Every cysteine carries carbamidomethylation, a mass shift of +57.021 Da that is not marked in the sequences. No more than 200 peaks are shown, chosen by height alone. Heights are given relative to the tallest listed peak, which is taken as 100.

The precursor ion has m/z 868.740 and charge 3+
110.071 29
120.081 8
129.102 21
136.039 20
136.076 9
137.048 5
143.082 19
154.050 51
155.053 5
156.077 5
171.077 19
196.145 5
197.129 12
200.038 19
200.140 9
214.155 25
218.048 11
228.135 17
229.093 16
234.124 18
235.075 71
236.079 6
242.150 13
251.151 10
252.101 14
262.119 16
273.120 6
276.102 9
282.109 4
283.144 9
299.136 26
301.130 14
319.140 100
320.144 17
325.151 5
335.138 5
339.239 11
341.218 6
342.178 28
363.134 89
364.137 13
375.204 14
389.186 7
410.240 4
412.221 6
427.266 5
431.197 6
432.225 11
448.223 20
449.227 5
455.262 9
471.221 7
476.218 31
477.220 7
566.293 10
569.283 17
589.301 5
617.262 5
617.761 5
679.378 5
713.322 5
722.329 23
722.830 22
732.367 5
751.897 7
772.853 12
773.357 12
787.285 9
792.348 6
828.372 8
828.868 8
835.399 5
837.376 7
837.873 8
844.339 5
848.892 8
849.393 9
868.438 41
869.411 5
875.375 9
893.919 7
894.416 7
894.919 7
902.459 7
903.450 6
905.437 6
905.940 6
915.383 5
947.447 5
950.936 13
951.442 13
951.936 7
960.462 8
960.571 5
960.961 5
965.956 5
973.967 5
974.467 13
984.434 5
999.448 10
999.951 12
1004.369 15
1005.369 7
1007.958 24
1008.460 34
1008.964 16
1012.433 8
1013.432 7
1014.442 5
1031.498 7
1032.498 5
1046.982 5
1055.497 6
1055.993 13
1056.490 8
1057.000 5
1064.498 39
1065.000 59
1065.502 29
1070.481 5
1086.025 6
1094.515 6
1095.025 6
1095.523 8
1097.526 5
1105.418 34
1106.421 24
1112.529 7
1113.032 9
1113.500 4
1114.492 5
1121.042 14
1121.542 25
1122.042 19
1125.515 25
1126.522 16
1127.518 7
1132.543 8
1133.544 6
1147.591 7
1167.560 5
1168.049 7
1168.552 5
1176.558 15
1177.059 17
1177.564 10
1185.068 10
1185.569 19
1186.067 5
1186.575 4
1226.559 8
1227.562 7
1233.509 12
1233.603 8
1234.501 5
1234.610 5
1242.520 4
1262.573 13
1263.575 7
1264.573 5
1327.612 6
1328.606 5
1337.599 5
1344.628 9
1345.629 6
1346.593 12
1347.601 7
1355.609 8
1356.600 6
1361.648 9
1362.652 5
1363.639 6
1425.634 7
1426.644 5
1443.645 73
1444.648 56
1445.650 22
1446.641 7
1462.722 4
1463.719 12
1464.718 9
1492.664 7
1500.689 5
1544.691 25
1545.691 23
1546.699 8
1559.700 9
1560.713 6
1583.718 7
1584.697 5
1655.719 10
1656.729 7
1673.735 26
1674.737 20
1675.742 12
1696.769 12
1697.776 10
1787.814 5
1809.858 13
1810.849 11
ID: SM[+15.9949]QILNNIETPLKTCCDHIHY as its M+1 isotope
Conf.: very likely, 90%
Bond coverage: 18 of 20 | Precursor neutral mass: 2603.198 Da (M+1 peak) | Stretches of unproven order: S1-M2, H20-Y21
Peaks accounted for: y2 319.140, b3 363.134, y11 1443.645, b2 235.075, y17 2+ isotope 1065.000, y11 isotope 1444.648, y17 2+ 1064.498, y16 2+ isotope 1008.460, y8 1105.418, b4 476.218, Imm-H 110.071, y17 2+ 2nd isotope 1065.502, internal LNN 342.178, b3-CH4SO 299.136, y13 1673.735, y12 1544.691, internal QI-CO 214.155, y18 2+ isotope 1121.542, y8 isotope 1106.421, y16 2+ 1007.958, y11 2+ 722.329, y12 isotope 1545.691, y11 2nd isotope 1445.650, y11 2+ isotope 722.830, y13 isotope 1674.737, a4 448.223, b2-CH4SO 171.077, y18 2+ 2nd isotope 1122.042, y19 2+ isotope 1185.569, y2 isotope 320.144, y19-NH3 2+ isotope 1177.059, y4 569.283, internal LN 228.135, internal NN 229.093, y16 2+ 2nd isotope 1008.964, y7 1004.369, y19-NH3 2+ 1176.558, y18 2+ 1121.042, y2-H2O 301.130, y15 2+ 950.936, y17-NH3 2+ 1055.993, internal QI 242.150, y15 2+ isotope 951.442, b3 isotope 364.137, y10 1346.593, y12 2+ isotope 773.357, y16-NH3 2+ isotope 999.951, y9 1233.509, y13 2nd isotope 1675.742, y12 2+ 772.853, y3 432.225, internal PLK 339.239, y19 2+ 1185.068, y13-H2O 1655.719, y16-NH3 2+ 999.448, y19-NH3 2+ 2nd isotope 1177.564, internal HI 251.151, internal ILNN 455.262, Imm-Y 136.076, y18-NH3 2+ isotope 1113.032, internal M[+15.9949]Q 276.102, internal LN-CO 200.140, y13-H2O 2+ 828.372, y17-NH3 2+ isotope 1056.490, y13 2+ isotope 837.873, y12 2nd isotope 1546.699, y13-H2O 2+ isotope 828.868, b16 2+ 960.462, y14 2+ isotope 894.416, b4 isotope 477.220, internal M[+15.9949]QI 389.186, y13 2+ 837.376, y11 3rd isotope 1446.641, y14 2+ 2nd isotope 894.919, y7 isotope 1005.369, y15 2+ 2nd isotope 951.936, internal NNIE 471.221, y10 isotope 1347.601, y18-NH3 2+ 1112.529, y11-H2O 1425.634, y13-H2O isotope 1656.729, y14 2+ 893.919, y17-H2O 2+ 1055.497, b4-CH4SO 412.221, b2 isotope 236.079, internal ILN 341.218, y19 2+ 2nd isotope 1186.067, y9 2+ 617.262, a3 335.138, y6 844.339, y11-H2O isotope 1426.644, y9 isotope 1234.501, y17-NH3 2+ 2nd isotope 1057.000, b16 2+ isotope 960.961, b5 589.301, a4 isotope 449.227, y11-H2O 2+ 713.322, y9 2+ isotope 617.761, y19 2+ 3rd isotope 1186.575

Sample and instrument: The sample analysed here came from Borreliella burgdorferi. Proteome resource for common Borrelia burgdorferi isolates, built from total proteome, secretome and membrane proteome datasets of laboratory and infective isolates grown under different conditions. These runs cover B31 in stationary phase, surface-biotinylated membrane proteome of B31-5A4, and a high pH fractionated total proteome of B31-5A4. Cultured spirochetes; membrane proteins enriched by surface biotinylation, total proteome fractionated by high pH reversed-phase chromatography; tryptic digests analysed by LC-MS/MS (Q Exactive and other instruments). Experimental condition: run type: fraction series; strain: B31-5A4; extract: total proteome, high pH reversed-phase fractionation; fraction: fraction 7.